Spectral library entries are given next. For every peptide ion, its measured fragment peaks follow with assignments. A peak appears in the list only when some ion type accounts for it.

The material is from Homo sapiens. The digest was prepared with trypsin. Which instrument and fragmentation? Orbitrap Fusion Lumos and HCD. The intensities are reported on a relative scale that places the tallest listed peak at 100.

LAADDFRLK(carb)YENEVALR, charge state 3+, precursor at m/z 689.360
157.133 | 45 a(2)
175.119 | 9 y(1)
185.128 | 37 b(2)
201.123 | 3 int(EV-28)
229.118 | 2 int(EV)
256.165 | 4 b(3)
288.203 | 2 y(2)
359.240 | 6 y(3)
458.308 | 10 y(4)
587.350 | 5 y(5)
701.393 | 14 y(6)
717.394 | 3 y(11)^2
782.417 | 8 y(12)-17^2
789.388 | 2 b(7)
790.929 | 31 y(12)^2
830.435 | 9 y(7)
839.930 | 7 y(13)-17^2
848.442 | 20 y(13)^2
884.453 | 15 b(8)-18
897.443 | 9 y(14)-17^2
902.470 | 2 b(8)
905.956 | 26 y(14)^2
932.469 | 2 y(15)-18^2
932.961 | 36 y(15)-17^2
941.474 | 100 y(15)^2
968.480 | 21 y(16)-17^2
976.992 | 50 y(16)^2
993.497 | 14 y(8)
1073.570 | 3 b(9)
Est. probability: 90%

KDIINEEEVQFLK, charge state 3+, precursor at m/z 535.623
147.113 | 26 y(1)
226.118 | 6 b(2)-18
228.134 | 17 int(IN)
241.082 | 11 int(EE-18)
244.092 | 12 int(NE)
244.129 | 17 b(2)
259.092 | 9 int(EE)
260.196 | 15 y(2)
268.165 | 12 y(4)^2
339.166 | 10 int(INE-18)
339.202 | 8 b(3)-18
348.681 | 6 b(6)-17^2
357.176 | 12 int(INE)
357.213 | 41 b(3)
375.202 | 8 int(VQF)
407.265 | 36 y(3)
442.302 | 11 a(4)
470.297 | 43 b(4)
504.245 | 7 int(EVQF)
517.313 | 13 y(4)-18
518.297 | 25 y(4)-17
567.313 | 25 b(5)-17
584.339 | 22 b(5)
634.391 | 60 y(5)
696.355 | 15 b(6)-17
713.382 | 44 b(6)
745.424 | 14 y(6)-18
763.434 | 100 y(6)
825.398 | 9 b(7)-17
842.424 | 17 b(7)
874.465 | 10 y(7)-18
892.476 | 32 y(7)
954.440 | 8 b(8)-17
971.466 | 29 b(8)
1021.518 | 6 y(8)
1070.534 | 6 b(9)
Est. probability: 99%